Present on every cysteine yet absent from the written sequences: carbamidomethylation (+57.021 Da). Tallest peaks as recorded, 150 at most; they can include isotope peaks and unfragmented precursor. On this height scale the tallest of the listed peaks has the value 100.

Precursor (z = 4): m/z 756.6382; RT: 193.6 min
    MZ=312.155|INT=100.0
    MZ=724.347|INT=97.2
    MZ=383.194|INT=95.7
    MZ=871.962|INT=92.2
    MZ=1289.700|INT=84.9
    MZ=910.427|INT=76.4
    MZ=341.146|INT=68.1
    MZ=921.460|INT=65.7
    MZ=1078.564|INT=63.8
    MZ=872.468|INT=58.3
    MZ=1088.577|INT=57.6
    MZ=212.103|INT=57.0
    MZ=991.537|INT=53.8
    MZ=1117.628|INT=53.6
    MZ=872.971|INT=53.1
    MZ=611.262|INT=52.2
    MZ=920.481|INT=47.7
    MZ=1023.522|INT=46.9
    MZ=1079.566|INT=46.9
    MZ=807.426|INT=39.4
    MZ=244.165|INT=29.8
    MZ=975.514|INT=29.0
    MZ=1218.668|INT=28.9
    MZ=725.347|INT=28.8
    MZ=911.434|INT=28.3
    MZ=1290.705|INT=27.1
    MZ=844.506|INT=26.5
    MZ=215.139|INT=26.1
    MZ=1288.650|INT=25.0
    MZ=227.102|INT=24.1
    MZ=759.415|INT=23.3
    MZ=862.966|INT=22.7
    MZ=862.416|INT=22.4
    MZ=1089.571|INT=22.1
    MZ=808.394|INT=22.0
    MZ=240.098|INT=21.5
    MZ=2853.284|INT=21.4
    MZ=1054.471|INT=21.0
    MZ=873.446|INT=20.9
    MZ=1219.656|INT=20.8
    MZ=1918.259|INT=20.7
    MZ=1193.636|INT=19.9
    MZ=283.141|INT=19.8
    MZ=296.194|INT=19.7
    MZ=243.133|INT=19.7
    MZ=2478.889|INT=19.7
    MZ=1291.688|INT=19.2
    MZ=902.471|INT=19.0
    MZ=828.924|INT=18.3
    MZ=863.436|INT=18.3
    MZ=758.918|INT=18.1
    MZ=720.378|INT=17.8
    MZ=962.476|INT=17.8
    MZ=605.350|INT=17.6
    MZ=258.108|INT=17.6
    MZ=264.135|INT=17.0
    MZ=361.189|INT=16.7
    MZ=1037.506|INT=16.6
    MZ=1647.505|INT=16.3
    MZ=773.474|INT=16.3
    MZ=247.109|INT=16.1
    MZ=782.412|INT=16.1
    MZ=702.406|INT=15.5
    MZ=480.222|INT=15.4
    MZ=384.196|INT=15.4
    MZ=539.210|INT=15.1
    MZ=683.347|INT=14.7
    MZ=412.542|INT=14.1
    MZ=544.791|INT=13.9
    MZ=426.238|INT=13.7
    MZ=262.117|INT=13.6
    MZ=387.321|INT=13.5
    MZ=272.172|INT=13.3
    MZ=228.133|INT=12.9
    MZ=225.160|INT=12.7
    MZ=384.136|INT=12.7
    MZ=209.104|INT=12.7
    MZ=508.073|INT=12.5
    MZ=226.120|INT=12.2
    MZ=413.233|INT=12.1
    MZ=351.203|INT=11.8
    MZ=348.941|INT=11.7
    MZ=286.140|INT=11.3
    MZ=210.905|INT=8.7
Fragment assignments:
mz,ion
244.17,y2+ +PK
773.47,y6+
844.51,y7+ +A
1117.63,y9+ +CI
1218.67,y10+ +T
1289.70,y11+ +A
758.92,y13++ +NI
871.96,y15++ +PE
228.13,b2+ +NI
480.22,b4+ +DH
611.26,b5+ +M
724.35,b6+ +L
910.43,b7+ +W
1023.52,b8+ +L
862.97,y15-H2O++
341.15,int PEN
384.14,int DHM
725.35,b6+ iso1
759.42,y13++ iso1
872.47,y15++ iso1
872.97,y15++ iso2
911.43,b7+ iso1
1290.71,y11+ iso1
Best match: NIDHMLWLEQPENIATCIALRPYPK via the M+1 peak, very likely, 90%
Modifications: only the fixed ones | Chemical formula: C136H212N36O38S2 | Calculated mass: 3021.5205 Da | Bond coverage: 14 of 24 | Taxon: Homo sapiens | Neutral mass: 3022.524 Da (M+1 peak) | Residues whose order the peaks leave open: N1-I2, D3-H4, E9-Q10, P11-E12, N13-I14, C17-I18, L20-Y23, P24-K25

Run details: In terms of species, the sample is from Homo sapiens. Sample conditions: material: colon mucosa biopsy; clinical group: rheumatoid arthritis, gastrointestinal healthy; method: label-free LC-MS/MS, Q Exactive Plus, positive DDA. Digestion enzyme: trypsin. MS/MS fragmentation: HCD.